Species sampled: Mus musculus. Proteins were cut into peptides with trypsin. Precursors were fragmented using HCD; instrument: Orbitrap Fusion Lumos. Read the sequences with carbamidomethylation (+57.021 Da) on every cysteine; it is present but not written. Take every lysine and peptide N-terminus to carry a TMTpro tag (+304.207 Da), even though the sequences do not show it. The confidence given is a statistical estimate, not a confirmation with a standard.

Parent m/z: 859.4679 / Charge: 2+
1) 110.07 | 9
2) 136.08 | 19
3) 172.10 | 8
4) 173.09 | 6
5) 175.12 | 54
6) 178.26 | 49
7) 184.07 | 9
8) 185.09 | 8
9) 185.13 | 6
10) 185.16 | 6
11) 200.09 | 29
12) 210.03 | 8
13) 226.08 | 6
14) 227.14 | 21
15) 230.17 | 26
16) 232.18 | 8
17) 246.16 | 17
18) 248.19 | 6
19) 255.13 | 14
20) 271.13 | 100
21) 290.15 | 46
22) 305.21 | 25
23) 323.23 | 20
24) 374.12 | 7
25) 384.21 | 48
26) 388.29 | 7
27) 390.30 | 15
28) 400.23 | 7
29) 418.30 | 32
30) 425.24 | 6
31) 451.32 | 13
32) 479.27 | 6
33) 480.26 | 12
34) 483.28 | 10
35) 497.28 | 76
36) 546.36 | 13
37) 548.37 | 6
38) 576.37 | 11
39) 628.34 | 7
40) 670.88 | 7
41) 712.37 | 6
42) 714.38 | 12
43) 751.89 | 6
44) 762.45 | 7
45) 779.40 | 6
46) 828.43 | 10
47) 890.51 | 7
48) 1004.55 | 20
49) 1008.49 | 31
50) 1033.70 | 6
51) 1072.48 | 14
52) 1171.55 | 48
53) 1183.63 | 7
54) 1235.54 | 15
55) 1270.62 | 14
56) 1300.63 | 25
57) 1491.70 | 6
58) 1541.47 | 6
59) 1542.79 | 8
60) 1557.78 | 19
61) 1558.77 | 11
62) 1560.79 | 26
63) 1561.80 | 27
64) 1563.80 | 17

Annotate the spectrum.
| m/z | ion |
|---|---|
| 175.12 | y1 +R |
| 290.15 | y2 +D |
| 714.38 | y6 |
| 828.43 | y7 +N |
| 1300.63 | y11 |
| 418.30 | b1 +I |
| 576.37 | b3 +SA |
| 762.45 | b4 +W |
| 890.51 | b5 +Q |
| 1004.55 | b6 +N |
| 390.30 | a1 |
| 548.37 | a3 |
| 425.24 | internal PVLD |
| 305.21 | whole tag |

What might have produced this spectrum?
1) ISAWQNPVLDDR [0.99]

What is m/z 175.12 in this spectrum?
m/z 175.12 is due to y1, that is, the last residue (R), charge 1+.

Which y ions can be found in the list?
y1, y2, y6, y7 and y11.

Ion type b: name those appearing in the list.
b1, b3, b4, b5 and b6.

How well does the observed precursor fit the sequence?
The error is +5.4 ppm, given a calculated m/z of 859.4633.